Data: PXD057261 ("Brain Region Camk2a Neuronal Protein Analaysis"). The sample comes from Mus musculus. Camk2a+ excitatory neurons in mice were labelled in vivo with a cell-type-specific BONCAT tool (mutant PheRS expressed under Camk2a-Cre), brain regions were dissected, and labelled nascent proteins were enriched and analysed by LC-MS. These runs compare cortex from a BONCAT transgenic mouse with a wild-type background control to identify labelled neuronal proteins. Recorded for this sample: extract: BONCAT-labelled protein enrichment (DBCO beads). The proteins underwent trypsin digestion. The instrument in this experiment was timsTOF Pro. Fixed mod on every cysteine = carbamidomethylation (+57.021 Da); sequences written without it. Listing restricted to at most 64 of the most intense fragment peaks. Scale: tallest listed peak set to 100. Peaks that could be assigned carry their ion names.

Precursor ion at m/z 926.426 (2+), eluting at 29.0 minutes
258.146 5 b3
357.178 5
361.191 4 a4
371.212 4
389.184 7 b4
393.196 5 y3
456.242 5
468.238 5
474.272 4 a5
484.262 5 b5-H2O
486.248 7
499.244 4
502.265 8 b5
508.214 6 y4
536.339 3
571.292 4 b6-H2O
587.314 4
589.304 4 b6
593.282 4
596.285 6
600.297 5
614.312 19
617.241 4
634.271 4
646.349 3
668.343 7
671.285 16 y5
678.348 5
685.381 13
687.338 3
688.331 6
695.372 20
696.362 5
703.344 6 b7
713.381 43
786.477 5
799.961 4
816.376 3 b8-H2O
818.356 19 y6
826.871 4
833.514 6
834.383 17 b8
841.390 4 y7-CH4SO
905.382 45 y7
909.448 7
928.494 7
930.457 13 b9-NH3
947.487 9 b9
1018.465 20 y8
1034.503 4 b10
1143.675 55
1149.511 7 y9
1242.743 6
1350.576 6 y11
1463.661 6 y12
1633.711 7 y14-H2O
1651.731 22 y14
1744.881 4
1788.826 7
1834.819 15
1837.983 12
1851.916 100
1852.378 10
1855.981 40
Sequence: TVGMLSNMISFYDM[+15.9949]AR
Match probability: 99%
Close rivals: none found
Modifications: oxidation on M14
Molecular formula: C79H126N20O25S3
Monoisotopic mass: 1850.8365 Da
Share of listed intensity explained: 35%
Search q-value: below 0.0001
Protein match: V-type proton ATPase catalytic subunit A (Atp6v1a, P50516)
Residues: 537-552